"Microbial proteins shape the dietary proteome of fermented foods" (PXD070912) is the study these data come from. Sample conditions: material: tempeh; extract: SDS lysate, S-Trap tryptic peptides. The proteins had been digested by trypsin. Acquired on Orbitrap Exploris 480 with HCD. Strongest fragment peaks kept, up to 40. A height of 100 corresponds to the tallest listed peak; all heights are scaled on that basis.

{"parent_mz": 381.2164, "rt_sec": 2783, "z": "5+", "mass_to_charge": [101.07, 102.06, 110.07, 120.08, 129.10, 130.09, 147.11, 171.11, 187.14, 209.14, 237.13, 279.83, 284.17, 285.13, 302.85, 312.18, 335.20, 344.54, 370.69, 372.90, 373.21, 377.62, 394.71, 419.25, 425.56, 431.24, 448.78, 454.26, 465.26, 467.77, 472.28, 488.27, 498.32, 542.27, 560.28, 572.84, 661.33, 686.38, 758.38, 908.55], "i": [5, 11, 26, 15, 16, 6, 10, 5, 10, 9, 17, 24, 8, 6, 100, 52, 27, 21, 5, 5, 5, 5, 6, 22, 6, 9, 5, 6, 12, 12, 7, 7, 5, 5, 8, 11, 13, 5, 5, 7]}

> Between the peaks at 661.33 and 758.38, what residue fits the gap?
Between the peaks lies a gap of 97.05, matching proline (P), for which the residue mass is 97.05.

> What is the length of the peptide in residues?
It has 16 residues.

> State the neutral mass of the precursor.
1901.046 Da, obtained as 5 × (m/z − 1.00728).

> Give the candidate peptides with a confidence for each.
HVPLHRPPPLPTEFHK, probability 0.99

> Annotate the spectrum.
102.06 -> imm. E, 110.07 -> imm. H, 120.08 -> imm. F, 129.10 -> y1-H2O, 130.09 -> y1-NH3, 147.11 -> y1, 209.14 -> a2, 237.13 -> b2, 279.83 -> b7^3+, 284.17 -> y2, 285.13 -> int. FH, 312.18 -> b8^3+, 344.54 -> b9^3+, 370.69 -> y6-H2O^2+, 377.62 -> precursor-H2O^5+, 419.25 -> b7^2+, 431.24 -> y3, 467.77 -> b8^2+, 488.27 -> int. HRPP, 542.27 -> y4-H2O, 560.28 -> y4, 572.84 -> b10^2+, 661.33 -> y5, 758.38 -> y6

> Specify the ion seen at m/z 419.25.
What appears at m/z 419.25 is b7^2+, namely the first 7 residues (HVPLHRP), charge 2+.

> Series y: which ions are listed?
y1, y2, y3, y4, y5 and y6.